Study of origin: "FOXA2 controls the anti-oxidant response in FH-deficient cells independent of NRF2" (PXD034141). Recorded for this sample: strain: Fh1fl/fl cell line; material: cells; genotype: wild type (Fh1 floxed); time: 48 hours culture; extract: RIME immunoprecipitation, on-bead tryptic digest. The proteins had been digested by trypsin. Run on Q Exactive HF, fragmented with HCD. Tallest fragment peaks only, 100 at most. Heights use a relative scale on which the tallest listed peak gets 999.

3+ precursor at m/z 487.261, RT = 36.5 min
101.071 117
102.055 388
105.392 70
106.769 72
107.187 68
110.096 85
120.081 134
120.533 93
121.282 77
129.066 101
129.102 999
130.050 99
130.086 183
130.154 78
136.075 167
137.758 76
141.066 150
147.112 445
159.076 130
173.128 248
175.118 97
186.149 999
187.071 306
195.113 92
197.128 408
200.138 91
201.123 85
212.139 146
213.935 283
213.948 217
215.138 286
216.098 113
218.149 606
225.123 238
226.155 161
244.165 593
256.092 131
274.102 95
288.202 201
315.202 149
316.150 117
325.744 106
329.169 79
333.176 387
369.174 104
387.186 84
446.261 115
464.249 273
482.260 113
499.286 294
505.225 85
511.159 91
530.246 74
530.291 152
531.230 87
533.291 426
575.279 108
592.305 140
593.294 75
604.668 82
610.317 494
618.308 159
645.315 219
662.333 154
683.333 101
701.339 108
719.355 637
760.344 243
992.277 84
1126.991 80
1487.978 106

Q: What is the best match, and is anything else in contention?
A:
1. ELKEQLGESIDAK, 99%

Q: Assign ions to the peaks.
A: [(147.112, "y1"), (218.149, "y2"), (333.176, "y3"), (446.261, "y4"), (533.291, "y5"), (662.333, "y6"), (719.355, "y7"), (129.102, "y1-H2O"), (130.086, "y1-NH3"), (200.138, "y2-H2O"), (201.123, "y2-NH3"), (316.150, "y3-NH3"), (701.339, "y7-H2O"), (225.123, "b2-H2O"), (482.260, "b4-H2O"), (610.317, "b5-H2O"), (102.055, "a1"), (215.138, "a2"), (256.092, "int GES-H2O"), (274.102, "int GES"), (387.186, "int LGES"), (499.286, "int LKEQ"), (101.071, "imm(Q)")]

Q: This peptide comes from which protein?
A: Nucleolar RNA helicase 2 (Ddx21, Q9JIK5), residues 728 to 740.

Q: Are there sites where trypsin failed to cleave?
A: n = 1; after K3.